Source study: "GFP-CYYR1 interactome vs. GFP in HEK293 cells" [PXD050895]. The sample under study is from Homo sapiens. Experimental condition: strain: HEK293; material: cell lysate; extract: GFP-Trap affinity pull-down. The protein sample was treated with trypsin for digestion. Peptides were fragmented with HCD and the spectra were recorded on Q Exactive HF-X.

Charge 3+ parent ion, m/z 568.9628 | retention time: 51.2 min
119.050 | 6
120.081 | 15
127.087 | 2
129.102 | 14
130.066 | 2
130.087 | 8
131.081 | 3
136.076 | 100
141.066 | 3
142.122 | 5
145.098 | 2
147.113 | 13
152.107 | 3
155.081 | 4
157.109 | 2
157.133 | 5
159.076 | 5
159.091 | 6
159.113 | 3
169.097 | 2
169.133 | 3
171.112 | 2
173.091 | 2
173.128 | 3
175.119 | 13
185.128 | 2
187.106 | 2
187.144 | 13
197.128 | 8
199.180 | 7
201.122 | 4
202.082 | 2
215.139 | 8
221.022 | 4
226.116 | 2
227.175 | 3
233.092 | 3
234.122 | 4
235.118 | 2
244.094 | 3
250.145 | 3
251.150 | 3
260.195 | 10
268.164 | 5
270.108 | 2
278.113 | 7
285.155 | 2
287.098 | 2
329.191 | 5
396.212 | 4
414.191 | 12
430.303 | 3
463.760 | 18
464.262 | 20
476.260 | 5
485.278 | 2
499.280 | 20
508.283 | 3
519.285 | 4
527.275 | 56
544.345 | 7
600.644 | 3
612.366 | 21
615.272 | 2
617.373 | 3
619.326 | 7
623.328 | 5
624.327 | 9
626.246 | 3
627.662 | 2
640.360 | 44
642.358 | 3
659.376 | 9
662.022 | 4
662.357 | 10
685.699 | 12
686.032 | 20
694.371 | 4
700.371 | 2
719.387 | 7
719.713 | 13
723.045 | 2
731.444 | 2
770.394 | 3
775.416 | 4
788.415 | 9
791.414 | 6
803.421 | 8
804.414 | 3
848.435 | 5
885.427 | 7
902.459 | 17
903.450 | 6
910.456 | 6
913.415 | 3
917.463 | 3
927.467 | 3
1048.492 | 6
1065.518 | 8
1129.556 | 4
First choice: RGPCIIYNEDNGIIK
Certainty: 0.99
PTMs: none | Elemental formula: C74H121N21O23S | Mass error: +0.0 ppm | Share of listed intensity explained: 55% | Cleavages seen: 11 of 14 | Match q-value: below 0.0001 | Organism: Homo sapiens | Measured neutral mass: 1703.867 Da
Ions assigned:
127.087 → int GP-CO
129.102 → y1-H2O
130.087 → y1-NH3
136.076 → imm Y
147.113 → y1
155.081 → int GP
171.112 → int GI
187.144 → y3 2+
199.180 → int II-CO
227.175 → int II
244.094 → int NE
260.195 → y2
278.113 → int YN
285.155 → int NGI
287.098 → int DNG
414.191 → b4
430.303 → y4
499.280 → a5
527.275 → b5
544.345 → y5
612.366 → a6
623.328 → b6-NH3
640.360 → b6
659.376 → y6
788.415 → y7
803.421 → b7
885.427 → y8-NH3
902.459 → y8
917.463 → b8
1048.492 → y9-NH3
1065.518 → y9